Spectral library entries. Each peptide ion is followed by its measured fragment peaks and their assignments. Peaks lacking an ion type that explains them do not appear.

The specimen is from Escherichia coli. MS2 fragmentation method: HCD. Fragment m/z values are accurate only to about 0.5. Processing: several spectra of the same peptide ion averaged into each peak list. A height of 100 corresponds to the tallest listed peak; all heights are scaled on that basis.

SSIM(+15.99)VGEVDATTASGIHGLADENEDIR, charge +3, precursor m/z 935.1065
270.2   26 b3-18 or y2-18,
288.2   80 y2,
435.3   32 b4,
775.4   17 y6,
890.3   24 y7,
900.0   24 y17(2+),
961.5   19 y8,
1042.8   33 y20(2+),
1074.5   24 y9,
1107.2   16 y21(2+),
1126.6   16 y22-18(2+),
1131.5   64 y10,
1132.5   24 y10 isotope,
1135.8   100 y22(2+),
1185.5   47 y23(2+),
1268.7   37 y11
Match confidence: very strong

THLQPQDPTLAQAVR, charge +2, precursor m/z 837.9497
239.1   74 b2,
352.2   63 b3,
353.2   14 b3 isotope,
452.4   11 a4,
473.3   21 y4,
480.2   53 b4,
481.3   13 b4 isotope,
544.2   13 y5,
662.5   21 y12(2+),
787.7   15 y14(2+),
820.4   16 b7,
855.5   79 y8,
856.5   21 y8 isotope,
1195.7   100 y11,
1196.7   81 y11 isotope,
1323.7   9 y12,
1436.9   33 y13,
1437.8   26 y13 isotope
Match confidence: very strong

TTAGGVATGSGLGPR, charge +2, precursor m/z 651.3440
257.2   16 b3-17,
311.2   2 y3-18,
313.2   3 b4-18,
370.2   9 b5-18,
399.4   5 y9-18(2+),
643.4   30 y7,
744.4   48 y8,
815.5   100 y9,
816.5   28 y9 isotope,
914.6   16 y10,
915.5   7 y10 isotope,
971.6   21 y11,
972.6   10 y11 isotope,
1010.6   3 y12-18,
1028.6   46 y12,
1029.6   18 y12 isotope,
1081.5   2 y13-18,
1099.6   39 y13,
1100.6   15 y13 isotope
Match confidence: very strong

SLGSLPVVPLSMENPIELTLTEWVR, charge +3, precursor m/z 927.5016
327.2   30 b4-18,
440.3   50 b5-18,
458.4   35 b5,
460.3   40 y3,
589.3   29 y4,
690.5   78 y5,
735.5   54 b8-18,
803.5   44 y6,
904.6   79 y7,
905.6   46 y7 isotope,
921.5   41 p-18(3+),
1017.6   82 y8,
1018.6   32 y8 isotope,
1146.7   100 y9,
1147.7   79 y9 isotope,
1259.8   49 y10,
1356.8   65 y11,
1357.8   63 y11 isotope,
1424.9   43 b14,
1470.7   43 y12,
1471.6   26 y12 isotope
Match confidence: very strong